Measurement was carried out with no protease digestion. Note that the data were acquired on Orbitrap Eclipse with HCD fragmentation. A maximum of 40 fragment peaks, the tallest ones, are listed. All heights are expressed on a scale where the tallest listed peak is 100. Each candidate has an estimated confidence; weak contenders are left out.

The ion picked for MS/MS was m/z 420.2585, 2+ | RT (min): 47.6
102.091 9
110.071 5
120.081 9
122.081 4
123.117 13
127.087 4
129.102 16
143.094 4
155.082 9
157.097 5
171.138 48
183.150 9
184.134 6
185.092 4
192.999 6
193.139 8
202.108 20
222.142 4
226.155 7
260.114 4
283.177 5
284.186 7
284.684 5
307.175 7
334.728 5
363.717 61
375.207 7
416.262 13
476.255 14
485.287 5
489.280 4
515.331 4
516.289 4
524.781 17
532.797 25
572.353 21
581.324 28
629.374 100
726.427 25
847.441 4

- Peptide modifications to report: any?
  No, none.

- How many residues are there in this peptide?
  A total of 9 residues.

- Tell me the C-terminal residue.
  The residue is leucine or isoleucine (L/I).

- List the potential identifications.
  LPGGVGRAL
Reliability: very high, 99%

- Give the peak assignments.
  {"127.087": "int(PG-CO)", "129.102": "int(GV-CO)", "155.082": "int(PG)", "157.097": "int(GV)", "183.150": "a2", "307.175": "b4-H2O", "363.717": "y8(2+)", "416.262": "y4", "515.331": "y5", "572.353": "y6", "629.374": "y7", "726.427": "y8"}